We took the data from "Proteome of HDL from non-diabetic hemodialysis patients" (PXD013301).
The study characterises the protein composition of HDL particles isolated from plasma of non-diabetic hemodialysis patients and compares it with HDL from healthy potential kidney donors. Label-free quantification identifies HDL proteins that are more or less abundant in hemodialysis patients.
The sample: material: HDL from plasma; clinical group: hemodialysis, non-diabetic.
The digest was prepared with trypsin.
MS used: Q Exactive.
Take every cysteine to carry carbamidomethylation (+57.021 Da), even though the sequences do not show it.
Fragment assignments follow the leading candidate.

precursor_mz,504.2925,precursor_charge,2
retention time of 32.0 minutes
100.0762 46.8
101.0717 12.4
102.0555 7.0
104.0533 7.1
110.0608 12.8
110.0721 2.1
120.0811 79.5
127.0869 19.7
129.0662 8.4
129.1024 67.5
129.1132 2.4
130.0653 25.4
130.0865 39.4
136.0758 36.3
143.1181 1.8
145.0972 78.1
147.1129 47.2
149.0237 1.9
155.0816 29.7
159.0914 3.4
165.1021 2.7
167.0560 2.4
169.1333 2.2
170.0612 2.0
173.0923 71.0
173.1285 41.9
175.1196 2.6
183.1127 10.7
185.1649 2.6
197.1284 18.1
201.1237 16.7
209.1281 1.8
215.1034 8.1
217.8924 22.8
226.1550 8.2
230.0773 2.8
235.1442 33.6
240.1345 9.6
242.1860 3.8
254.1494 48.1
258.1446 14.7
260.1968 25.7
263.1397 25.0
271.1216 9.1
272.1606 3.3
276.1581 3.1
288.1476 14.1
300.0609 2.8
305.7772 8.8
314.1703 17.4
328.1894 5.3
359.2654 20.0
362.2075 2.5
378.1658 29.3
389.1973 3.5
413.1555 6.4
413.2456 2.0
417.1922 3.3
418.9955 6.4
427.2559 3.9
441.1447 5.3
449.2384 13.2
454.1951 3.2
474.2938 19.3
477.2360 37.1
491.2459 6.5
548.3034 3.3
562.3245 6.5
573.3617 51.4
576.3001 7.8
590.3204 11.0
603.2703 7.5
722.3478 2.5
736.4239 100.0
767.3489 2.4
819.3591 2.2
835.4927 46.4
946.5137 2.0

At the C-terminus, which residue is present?
K = lysine.

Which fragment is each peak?
736.4239 [y6], 145.0972 [a2], 173.0923 [b2], 129.1024 [y1-H2O], 573.3617 [y5], 254.1494 [b3-H2O], 147.1129 [y1], 835.4927 [y7], 173.1285 [internal TV-CO], 130.0865 [y1-NH3], 477.2360 [internal VYVD], 136.0758 [Imm-Y], 235.1442 [internal VY-CO], 155.0816 [b2-H2O], 378.1658 [internal YVD], 260.1968 [y2], 263.1397 [internal VY], 359.2654 [y3], 474.2938 [y4], 314.1703 [internal VDV], 201.1237 [internal TV], 183.1127 [internal TV-H2O], 215.1034 [internal VD], 328.1894 [internal DVL], 427.2559 [internal VDVL], 242.1860 [y2-H2O], 272.1606 [b3], 362.2075 [internal VYV]

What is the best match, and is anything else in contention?
ATVYVDVLK (very strong)

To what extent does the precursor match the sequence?
The calculated m/z is 504.2922, so the error is +0.5 ppm.

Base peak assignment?
For m/z 736.4239, the assignment is y6: the last 6 residues (YVDVLK), charge 1+.

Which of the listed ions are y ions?
y1, y2, y3, y4, y5, y6 and y7.